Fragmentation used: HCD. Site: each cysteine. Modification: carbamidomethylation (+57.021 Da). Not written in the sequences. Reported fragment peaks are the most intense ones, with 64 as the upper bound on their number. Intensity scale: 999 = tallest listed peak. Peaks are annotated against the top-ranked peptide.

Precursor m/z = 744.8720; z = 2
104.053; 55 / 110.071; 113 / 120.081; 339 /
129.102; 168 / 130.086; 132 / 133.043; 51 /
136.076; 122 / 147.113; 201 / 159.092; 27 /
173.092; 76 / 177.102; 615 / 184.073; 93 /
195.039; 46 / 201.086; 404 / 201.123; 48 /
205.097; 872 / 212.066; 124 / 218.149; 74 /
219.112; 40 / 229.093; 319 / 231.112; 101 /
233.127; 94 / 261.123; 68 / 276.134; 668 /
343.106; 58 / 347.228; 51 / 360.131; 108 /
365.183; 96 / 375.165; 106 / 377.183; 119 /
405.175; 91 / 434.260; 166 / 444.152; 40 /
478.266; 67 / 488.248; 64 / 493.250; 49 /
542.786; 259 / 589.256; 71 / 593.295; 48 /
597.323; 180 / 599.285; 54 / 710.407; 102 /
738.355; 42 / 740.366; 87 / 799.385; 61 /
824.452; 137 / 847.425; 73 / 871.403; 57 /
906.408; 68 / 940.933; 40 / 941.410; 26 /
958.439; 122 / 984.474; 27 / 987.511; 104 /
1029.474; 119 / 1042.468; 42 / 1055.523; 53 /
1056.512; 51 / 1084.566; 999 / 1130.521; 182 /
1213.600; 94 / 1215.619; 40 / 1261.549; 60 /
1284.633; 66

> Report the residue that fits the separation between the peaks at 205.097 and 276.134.
A residue mass of 71.037, that of alanine (A), matches the observed gap of 71.037.

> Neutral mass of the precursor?
First m/z − 1.00728, then × 2: 1487.729 Da.

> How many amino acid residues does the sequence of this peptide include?
13 residues.

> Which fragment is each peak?
y1 147.113, y3 347.228, y4 434.260, y5 597.323, y6 710.407, y7 824.452, y8 987.511, y9 1084.566, y9++ 542.786, y10 1213.600, b2 205.097, b3 276.134, b4 405.175, y1-H2O 129.102, y1-NH3 130.086, a2 177.102, a4 377.183, int(AE-CO) 173.092, int(AE) 201.086, int(SL) 201.123, int(FA) 219.112, int(PY-CO) 233.127, int(PY) 261.123, int(PYN) 375.165, int(PYNL) 488.248, imm F 120.081, imm Y 136.076

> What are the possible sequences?
  GFAEPYNLYSSLK, firm, 99%